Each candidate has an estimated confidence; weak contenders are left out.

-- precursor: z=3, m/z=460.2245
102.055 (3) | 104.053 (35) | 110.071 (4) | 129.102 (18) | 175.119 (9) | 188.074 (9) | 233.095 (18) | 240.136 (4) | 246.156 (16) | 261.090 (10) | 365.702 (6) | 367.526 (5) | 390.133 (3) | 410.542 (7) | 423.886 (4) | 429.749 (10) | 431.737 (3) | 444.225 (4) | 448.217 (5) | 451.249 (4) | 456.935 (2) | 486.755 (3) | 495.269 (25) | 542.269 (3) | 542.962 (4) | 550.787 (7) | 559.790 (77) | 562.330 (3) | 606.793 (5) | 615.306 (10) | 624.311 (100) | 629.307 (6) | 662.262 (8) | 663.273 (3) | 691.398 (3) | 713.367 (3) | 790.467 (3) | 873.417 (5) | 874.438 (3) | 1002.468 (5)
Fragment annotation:
E immonium	102.06
M immonium	104.05
y_1	175.12
a_2	233.10
y_2	246.16
b_2	261.09
y_6++	365.70
b_3	390.13
y_7++	429.75
y_8-NH3++	486.76
y_8++	495.27
y_9-H2O++	550.79
y_9++	559.79
y_10-H2O++	615.31
y_10++	624.31
y_6-NH3	713.37
Rank 1: MEEMKARQEAR
ID confidence: high, 99%
Chemical formula: C54H95N19O19S2; Mass error: +1.7 ppm; Intensity explained: 74%; Cleavages seen: 7 of 10; Neutral mass: 1377.652 Da; Order taken from the database: A6-E9

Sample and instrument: Source species: Akkermansia muciniphila ATCC BAA-835. Sample details: strain: MucT (ATCC BAA-835); material: cells; medium: basal medium; treatment: vehicle control; time: 21 h. The proteins underwent trypsin digestion. Instrument: Orbitrap Exploris 480 (fragmentation by HCD).